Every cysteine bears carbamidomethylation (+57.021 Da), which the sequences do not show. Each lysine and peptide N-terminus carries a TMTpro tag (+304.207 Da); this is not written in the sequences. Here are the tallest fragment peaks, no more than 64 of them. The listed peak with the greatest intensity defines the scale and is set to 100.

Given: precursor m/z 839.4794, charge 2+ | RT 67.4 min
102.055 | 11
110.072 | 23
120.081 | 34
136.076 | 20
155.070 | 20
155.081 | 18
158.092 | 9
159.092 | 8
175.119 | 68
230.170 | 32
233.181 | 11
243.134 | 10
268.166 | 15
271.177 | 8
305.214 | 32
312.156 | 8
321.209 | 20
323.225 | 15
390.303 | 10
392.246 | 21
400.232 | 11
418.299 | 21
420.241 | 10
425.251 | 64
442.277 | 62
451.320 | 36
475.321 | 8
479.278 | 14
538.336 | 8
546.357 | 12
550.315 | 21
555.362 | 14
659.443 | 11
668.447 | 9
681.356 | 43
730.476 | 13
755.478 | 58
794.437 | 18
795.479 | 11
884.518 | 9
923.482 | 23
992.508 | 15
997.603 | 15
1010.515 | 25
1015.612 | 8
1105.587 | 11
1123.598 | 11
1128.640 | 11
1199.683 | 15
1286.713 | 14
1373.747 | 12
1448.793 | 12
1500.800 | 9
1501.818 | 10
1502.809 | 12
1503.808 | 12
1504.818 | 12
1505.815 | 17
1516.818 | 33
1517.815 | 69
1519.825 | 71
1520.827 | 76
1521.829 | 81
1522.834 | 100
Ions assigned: 175.12 y(1) +R, 442.28 y(4) +PGI, 555.36 y(5) +L, 668.45 y(6) +L, 755.48 y(7) +S, 884.52 y(8) +E, 997.60 y(9) +L, 1128.64 y(10) +M, 1199.68 y(11) +A, 1286.71 y(12) +S, 392.25 b(1) +S, 479.28 b(2) +S, 550.32 b(3) +A, 681.36 b(4) +M, 794.44 b(5) +L, 923.48 b(6) +E, 1010.52 b(7) +S, 1123.60 b(8) +L, 158.09 y(1)-NH3, 271.18 y(2)-NH3, 425.25 y(4)-NH3, 538.34 y(5)-NH3, 992.51 b(7)-H2O, 1105.59 b(8)-H2O, 268.17 int(LPG), 102.06 Imm-E, 305.21 whole tag
Leading candidate: SSAMLESLLPGIR
ID confidence: 99%
Close rivals: none in contention
Precursor mass error: -0.8 ppm
Matched intensity: 41%
Backbone bonds with an ion: 10 of 12
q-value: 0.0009
Organism: Homo sapiens
Measured neutral mass: 1676.944 Da

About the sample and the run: The analysed material came from Homo sapiens. PC3 cells treated with gemfibrozil or DMSO, heat-challenged at several temperatures, soluble proteins digested, TMT16 labelled and pooled per temperature, fractionated offline, analysed on a Q Exactive. Conditions of this sample: strain: PC3; fraction: 18. Digestion: trypsin. For these measurements the instrument was Q Exactive and fragmentation was done by HCD.